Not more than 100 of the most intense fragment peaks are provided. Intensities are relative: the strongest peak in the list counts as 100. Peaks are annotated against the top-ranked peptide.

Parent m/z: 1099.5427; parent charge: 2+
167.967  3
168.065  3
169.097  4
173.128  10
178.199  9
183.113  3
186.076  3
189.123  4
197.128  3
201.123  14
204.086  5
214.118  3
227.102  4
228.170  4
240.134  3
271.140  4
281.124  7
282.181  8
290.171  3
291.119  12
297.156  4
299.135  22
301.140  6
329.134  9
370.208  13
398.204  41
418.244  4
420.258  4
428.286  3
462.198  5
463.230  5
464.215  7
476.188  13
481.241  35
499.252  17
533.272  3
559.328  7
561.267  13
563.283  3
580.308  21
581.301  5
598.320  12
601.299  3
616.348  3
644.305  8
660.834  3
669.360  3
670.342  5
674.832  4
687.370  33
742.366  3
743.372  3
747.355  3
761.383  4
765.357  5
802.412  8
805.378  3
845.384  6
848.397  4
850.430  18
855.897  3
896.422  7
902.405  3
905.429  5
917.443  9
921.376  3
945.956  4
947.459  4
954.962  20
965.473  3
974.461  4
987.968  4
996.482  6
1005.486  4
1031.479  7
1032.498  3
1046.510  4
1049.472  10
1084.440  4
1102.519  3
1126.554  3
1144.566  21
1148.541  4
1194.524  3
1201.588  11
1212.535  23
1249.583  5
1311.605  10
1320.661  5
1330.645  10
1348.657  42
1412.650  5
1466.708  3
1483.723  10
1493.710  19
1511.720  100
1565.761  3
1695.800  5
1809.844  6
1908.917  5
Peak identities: 189.12: y2; 290.17: y3; 687.37: y7; 850.43: y8; 201.12: b2; 428.29: b4; 559.33: b5; 616.35: b6; 802.41: b8; 917.44: b9; 974.46: b10; 1031.48: b11; 1144.57: b12; 1201.59: b13; 601.30: b13++; 1348.66: b14; 674.83: b14++; 1511.72: b15; 1695.80: b17; 1809.84: b18; 905.43: b18++; 1908.92: b19; 954.96: b19++; 1005.49: b20++; 669.36: y7-H2O; 670.34: y7-NH3; 183.11: b2-H2O; 282.18: b3-H2O; 1126.55: b12-H2O; 1330.65: b14-H2O; 1493.71: b15-H2O; 747.36: b15-H2O++; 896.42: b18-H2O++; 945.96: b19-H2O++; 996.48: b20-H2O++; 1046.51: b21-NH3++; 173.13: a2; 1320.66: a14; 1483.72: a15; 214.12: internal NV; 228.17: internal VK; 281.12: internal PSN-H2O; 299.14: internal PSN; 398.20: internal PSNV; 462.20: internal YPSN; 481.24: internal LGFY; 499.25: internal PSNVT; 598.32: internal PSNVTV
Ranked matches:
#1 VTVKMGADDGGLGFYPSNVTVA (confidence 85%)
#2 VTVKMGDADGGLGFYPSNVTVA (confidence 15%)
The order of two neighbouring residues is in doubt.
Formula: C97H152N24O32S | Monoisotopic mass: 2197.0725 Da | Mass error: -0.8 ppm | Intensity explained: 66% | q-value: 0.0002 | Protein: Plastocyanin (LOC112295042, A9RDX6) | Location: 70-91 | Organism: Physcomitrium patens

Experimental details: The sample is from Physcomitrium patens. Endogenous peptide extraction as described previously; LC-MS/MS on a Q Exactive HF. Conditions of this sample: material: gametophore; extract: endogenous peptides. The peptides were measured without protease digestion. Instrument: Q Exactive HF, HCD.